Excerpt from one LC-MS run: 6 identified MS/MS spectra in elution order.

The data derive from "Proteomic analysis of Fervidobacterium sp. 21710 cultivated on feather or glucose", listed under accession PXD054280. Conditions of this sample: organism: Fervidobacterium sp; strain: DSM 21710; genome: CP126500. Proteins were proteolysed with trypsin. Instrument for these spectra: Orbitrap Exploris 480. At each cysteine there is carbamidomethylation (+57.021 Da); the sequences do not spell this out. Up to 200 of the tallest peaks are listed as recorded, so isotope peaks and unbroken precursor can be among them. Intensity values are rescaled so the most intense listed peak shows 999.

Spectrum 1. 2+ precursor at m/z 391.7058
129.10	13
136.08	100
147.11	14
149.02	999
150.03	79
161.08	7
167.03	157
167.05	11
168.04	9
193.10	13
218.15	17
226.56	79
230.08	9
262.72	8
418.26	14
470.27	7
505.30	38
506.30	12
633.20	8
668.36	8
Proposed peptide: GGYSSLAK
Probability: 0.90
Chemical formula: C34H55N9O12 | Error: +0.0 ppm | Order not fixed by the main ion series: S5-L6
Ion assignments: y1-H2O at 129.10, immonium Y at 136.08, y1 at 147.11, y2 at 218.15, y4 at 418.26, y5 at 505.30, y5 M+1 at 506.30, y6 at 668.36

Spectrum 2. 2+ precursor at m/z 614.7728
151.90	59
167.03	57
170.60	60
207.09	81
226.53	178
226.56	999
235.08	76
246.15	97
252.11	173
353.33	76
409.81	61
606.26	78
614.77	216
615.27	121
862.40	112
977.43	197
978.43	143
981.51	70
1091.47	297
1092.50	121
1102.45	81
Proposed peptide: HNDMNELEAR
Probability: 0.90
Chemical formula: C48H77N17O19S | Error: +0.7 ppm | Order not fixed by the main ion series: M4-E8, A9-R10
Ion assignments: b2-NH3 at 235.08, y2 at 246.15, b2 at 252.11, precursor-NH3++ at 606.26, precursor++ at 614.77, precursor++ M+1 at 615.27, y7 at 862.40, y8 at 977.43, y8 M+1 at 978.43, y9 at 1091.47

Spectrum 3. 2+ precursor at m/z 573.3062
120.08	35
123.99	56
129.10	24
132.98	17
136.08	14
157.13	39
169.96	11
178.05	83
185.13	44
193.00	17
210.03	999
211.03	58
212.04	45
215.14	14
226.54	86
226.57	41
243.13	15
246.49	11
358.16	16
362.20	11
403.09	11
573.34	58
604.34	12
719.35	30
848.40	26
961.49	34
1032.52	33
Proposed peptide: IAIEDIETNK
Probability: 0.90
Chemical formula: C49H84N12O19 | Error: +0.2 ppm | Order not fixed by the main ion series: I6-E7, T8-K10
Ion assignments: y1-H2O at 129.10, a2 at 157.13, b2 at 185.13, y3 at 362.20, y5 at 604.34, y6 at 719.35, y7 at 848.40, y8 at 961.49, y9 at 1032.52

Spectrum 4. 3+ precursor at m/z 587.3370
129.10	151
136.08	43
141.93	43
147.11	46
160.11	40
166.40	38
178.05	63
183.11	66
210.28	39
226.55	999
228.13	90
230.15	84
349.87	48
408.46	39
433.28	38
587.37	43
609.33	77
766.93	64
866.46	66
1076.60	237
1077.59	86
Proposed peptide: LNNLTKPIGSLGYLEK
Probability: 0.90
Chemical formula: C80H134N20O24 | Error: +0.7 ppm | Order not fixed by the main ion series: L1-N2, N3-K6, P7-I8, G9-L11, G12-E15
Ion assignments: y1-H2O at 129.10, immonium Y at 136.08, y1 at 147.11, b2 at 228.13, y5 at 609.33, y8 at 866.46, y10 at 1076.60

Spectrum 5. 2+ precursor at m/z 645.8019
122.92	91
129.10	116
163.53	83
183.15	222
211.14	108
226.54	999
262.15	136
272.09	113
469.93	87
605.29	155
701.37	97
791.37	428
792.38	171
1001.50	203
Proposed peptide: DSSPIWLDDSR
Probability: 0.90
Chemical formula: C55H83N15O21 | Error: +0.4 ppm | Order not fixed by the main ion series: D1-S3, P4-I5, L7-D9, S10-R11
Ion assignments: y2 at 262.15, b3-H2O at 272.09, y5 at 605.29, y6 at 791.37, y6 M+1 at 792.38, y8 at 1001.50

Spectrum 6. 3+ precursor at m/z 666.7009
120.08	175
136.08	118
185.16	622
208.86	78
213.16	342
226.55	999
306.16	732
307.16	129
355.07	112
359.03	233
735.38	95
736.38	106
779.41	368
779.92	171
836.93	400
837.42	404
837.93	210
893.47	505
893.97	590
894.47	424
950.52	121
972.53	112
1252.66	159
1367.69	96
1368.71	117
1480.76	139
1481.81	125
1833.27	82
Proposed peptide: VLLDAMNLRPILDLDMR
Probability: 0.90
Chemical formula: C87H152N24O25S2 | Error: +0.3 ppm | Order not fixed by the main ion series: V1-L2, A5-D15, M16-R17
Ion assignments: a2 at 185.16, b2 at 213.16, y2 at 306.16, y2 M+1 at 307.16, y12-NH3++ at 735.38, y13++ at 779.41, y13++ M+1 at 779.92, y14++ at 836.93, y15++ at 893.47, y15++ M+1 at 893.97, y15++ M+2 at 894.47